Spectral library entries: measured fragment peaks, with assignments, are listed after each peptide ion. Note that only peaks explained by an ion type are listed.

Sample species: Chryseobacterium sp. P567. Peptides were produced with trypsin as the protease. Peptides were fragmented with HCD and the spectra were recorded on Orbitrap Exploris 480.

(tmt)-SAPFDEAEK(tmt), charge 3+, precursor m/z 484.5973
120.081/13 imm F
173.092/7 int(EA-CO)
183.076/3 int(EA-H2O)
201.087/5 int(EA)
217.082/6 int(DE-CO)
217.133/2 int(PF-CO)
230.170/25 intact tag
244.158/9 y(2)-H2O++
245.077/17 int(DE)
245.129/2 int(PF)
317.203/11 b(1)
359.249/2 y(1)-NH3
360.156/14 int(PFD)
360.245/11 a(2)
370.230/3 b(2)-H2O
376.276/68 y(1)
388.240/100 b(2)
487.308/15 y(2)-H2O
505.319/65 y(2)
558.345/3 y(3)-H2O
576.356/35 y(3)
604.366/14 a(4)
632.361/31 b(4)
687.387/6 y(4)-H2O
705.398/8 y(4)
747.387/62 b(5)
820.425/6 y(5)
848.436/3 a(6)
876.429/13 b(6)
Match probability: 0.99